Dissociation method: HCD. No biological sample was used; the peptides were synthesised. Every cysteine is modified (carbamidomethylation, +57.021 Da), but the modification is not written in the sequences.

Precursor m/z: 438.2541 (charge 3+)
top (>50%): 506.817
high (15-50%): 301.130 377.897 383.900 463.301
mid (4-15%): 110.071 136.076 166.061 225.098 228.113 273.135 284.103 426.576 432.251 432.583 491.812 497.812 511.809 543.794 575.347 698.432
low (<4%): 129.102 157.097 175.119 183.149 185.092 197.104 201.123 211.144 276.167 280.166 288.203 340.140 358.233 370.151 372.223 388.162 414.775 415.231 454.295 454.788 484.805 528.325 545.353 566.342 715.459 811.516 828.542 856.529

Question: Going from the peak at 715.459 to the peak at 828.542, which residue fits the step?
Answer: Here the gap is 113.083, a match for leucine or isoleucine (L/I) with its residue mass of 113.084.

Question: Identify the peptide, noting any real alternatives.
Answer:
1) YHSPLGLLRTR | 99%

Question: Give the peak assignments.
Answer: 110.071: Imm-H; 136.076: Imm-Y; 157.097: internal SP-28; 175.119: y1; 183.149: internal PL-28; 185.092: internal SP; 197.104: internal HS-28; 211.144: internal PL; 225.098: internal HS; 273.135: a2; 276.167: y2; 301.130: b2; 358.233: y6^2; 370.151: b3-18; 383.900: y10^3; 388.162: b3; 414.775: y7^2; 432.251: precursor-18^3; 432.583: precursor-17^3; 454.295: y8-18^2; 454.788: y8-17^2; 463.301: y8^2; 497.812: y9-18^2; 506.817: y9^2; 528.325: y4-17; 545.353: y4; 566.342: y10-18^2; 575.347: y10^2; 698.432: y6-17; 715.459: y6; 811.516: y7-17; 828.542: y7